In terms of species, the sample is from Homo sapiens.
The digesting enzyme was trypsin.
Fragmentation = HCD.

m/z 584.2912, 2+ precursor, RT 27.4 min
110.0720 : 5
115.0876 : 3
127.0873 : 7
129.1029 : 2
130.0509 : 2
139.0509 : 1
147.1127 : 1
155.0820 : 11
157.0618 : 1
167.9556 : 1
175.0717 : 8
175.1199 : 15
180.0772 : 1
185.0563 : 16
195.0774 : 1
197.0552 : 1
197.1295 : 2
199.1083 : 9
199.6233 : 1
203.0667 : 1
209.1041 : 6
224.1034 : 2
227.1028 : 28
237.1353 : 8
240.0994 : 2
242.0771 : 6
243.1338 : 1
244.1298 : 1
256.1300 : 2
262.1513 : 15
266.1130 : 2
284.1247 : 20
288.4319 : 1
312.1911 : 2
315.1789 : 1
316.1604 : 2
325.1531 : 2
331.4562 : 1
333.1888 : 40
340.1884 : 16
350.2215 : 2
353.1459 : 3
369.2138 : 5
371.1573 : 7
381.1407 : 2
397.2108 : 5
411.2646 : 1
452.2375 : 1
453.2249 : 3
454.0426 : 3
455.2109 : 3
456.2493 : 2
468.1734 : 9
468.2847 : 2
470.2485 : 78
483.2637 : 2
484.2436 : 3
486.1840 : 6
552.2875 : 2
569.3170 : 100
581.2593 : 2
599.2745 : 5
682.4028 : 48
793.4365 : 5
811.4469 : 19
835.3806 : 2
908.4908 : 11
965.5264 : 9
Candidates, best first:
- N[Deamidated]SGPEIVHASR 99%
PTMs: deamidation on N1
Chemical formula: C48H78N16O18
Backbone bonds with an ion: 9 of 10
From protein: Poly(A)-specific ribonuclease PNLDC1 (PNLDC1, Q8NA58)
Interpreted peaks:
569.3170 y5
470.2485 y4
682.4028 y6
333.1888 y3
227.1028 internal PE
284.1247 internal GPE
811.4469 y7
185.0563 b2-H2O
340.1884 internal PEI
262.1513 y2
175.1199 y1
155.0820 internal GP
908.4908 y8
468.1734 b5-H2O
965.5264 y9
199.1083 internal PE-CO
237.1353 internal VH
175.0717 a2
127.0873 internal GP-CO
371.1573 internal SGPE
242.0771 b3-H2O
209.1041 internal HA
486.1840 b5
793.4365 y7-H2O
599.2745 b6
397.2108 internal GPEI
110.0720 imm H
453.2249 y4-NH3
350.2215 internal IVH
581.2593 b6-H2O
552.2875 y5-NH3
266.1130 internal GPE-H2O
483.2637 y9^2+
316.1604 y3-NH3
315.1789 y3-H2O
452.2375 y4-H2O
243.1338 internal EI
203.0667 b2